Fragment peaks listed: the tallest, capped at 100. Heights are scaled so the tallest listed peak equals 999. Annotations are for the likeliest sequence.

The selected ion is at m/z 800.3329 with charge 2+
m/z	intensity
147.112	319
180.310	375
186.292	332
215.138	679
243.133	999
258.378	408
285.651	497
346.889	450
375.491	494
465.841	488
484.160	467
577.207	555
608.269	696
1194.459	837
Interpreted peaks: 147.112 -> y1; 608.269 -> y6; 1194.459 -> y11; 243.133 -> b2; 215.138 -> a2
Proposed sequence: IEYNDQNDGSCDVK
P(correct): 0.90
Elemental formula: C64H98N18O28S
Calculated monoisotopic mass: 1598.6519 Da
Precursor mass error: -0.4 ppm
Backbone bonds with an ion: 4 of 13
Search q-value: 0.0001
Precursor neutral mass: 1598.651 Da
Order taken from the database: I1-E2, N4-D8, G9-V13

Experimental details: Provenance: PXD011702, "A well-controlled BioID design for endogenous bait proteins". The origin of the sample is Homo sapiens. The study develops a BioID proximity-labelling design for endogenous p53 in which a T2A-BirA* module is knocked into the TP53 locus and a base editor converts T2A cleavage into a p53-BirA* fusion, giving isogenic control and bait populations. Endogenous-design samples are compared with forced overexpression of p53-BirA* and parental controls by label-free quantification after doxorubicin treatment, in biological triplicate. Recorded for this sample: strain: HCT116; material: cells; treatment: doxorubicin and biotin; dose: doxorubicin 1 µM; biotin 50 µM; time: 24 h; medium: McCoy's 5A with dialyzed FBS; extract: streptavidin enrichment of biotinylated proteins. The proteins were cleaved with trypsin. Instrument for these spectra: Q Exactive. The peak lists were processed by MaxQuant, which moves fragments of known charge to their 1+ m/z.